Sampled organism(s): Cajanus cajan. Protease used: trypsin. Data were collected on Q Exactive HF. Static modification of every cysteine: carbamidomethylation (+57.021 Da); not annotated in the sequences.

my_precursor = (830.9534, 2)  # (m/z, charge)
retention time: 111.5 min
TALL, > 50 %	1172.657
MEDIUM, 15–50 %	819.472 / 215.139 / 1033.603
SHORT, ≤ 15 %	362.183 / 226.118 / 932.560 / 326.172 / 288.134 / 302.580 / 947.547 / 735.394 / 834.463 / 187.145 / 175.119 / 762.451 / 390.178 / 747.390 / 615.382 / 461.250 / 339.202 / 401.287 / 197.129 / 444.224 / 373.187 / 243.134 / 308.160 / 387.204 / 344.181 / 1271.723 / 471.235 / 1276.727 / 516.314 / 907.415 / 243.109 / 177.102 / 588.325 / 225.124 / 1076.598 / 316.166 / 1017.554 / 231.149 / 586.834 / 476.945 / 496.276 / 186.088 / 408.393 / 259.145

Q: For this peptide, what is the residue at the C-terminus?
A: Arginine, written R.

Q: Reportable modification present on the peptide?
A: None.

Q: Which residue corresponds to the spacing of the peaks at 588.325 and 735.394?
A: The gap is 147.069, which matches phenylalanine (F), residue mass 147.068.

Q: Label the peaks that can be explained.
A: 175.12 is y_1 +R; 588.33 is y_4 +WNL; 735.39 is y_5 +F; 834.46 is y_6 +V; 947.55 is y_7 +I; 1172.66 is y_9 +PQ; 586.83 is y_9++; 1271.72 is y_10 +V; 390.18 is b_5; 471.24 is b_6-H2O; 177.10 is a_2; 362.18 is a_5; 186.09 is GGA internal; 339.20 is PQI internal

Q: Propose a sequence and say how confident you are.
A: GFGGAVPQIVFWNLR
Conf.: 0.99
Also possible: n/a

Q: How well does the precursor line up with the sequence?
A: The error is +2.2 ppm relative to the theoretical m/z of 830.9515.

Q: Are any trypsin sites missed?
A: There are none.